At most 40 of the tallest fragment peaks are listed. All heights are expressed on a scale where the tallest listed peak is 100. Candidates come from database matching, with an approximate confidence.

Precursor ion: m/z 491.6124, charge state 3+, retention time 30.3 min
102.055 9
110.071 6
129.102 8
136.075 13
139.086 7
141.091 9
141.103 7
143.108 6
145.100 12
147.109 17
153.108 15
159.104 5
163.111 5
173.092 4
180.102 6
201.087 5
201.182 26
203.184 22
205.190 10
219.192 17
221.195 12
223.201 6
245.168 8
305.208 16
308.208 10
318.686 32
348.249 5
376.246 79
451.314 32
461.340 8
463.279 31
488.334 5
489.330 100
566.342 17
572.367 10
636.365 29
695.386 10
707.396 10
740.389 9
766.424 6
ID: (itraq8)-ALM(ox)AAEDK(itraq8) (0.99)
Modifications: an iTRAQ 8-plex tag on the N-terminus, oxidation on M3 and an iTRAQ 8-plex tag on K8
Chemical formula: C49[13C]14H109N15[15N]2O20S
Theoretical neutral mass: 1471.8166 Da
Precursor mass error: -0.8 ppm
Bonds covered: 7 of 7
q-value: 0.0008
Protein: Tropomyosin alpha-1 chain (A0A452EAY9)
Organism: Capra hircus
Neutral mass: 1471.815 Da
Residues the ladder does not order: none
Explained peaks:
ion	m/z
E immonium	102.06
int(AE-28)	173.09
int(AE)	201.09
cleaved tag	305.21
a1	348.25
b1	376.25
y1	451.31
a2	461.34
b2	489.33
y2	566.34
b3-64	572.37
b3	636.37
y3	695.39
b4	707.40
y4	766.42

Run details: Taxonomy: Capra hircus. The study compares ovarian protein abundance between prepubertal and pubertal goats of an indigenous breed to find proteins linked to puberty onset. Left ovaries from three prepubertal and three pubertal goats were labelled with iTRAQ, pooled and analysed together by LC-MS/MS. The sample: strain: Anhui white goat; material: ovary; itraq mix: prepubertal and pubertal ovaries. Enzyme used for proteolysis: trypsin. Instrument of acquisition: Q Exactive HF.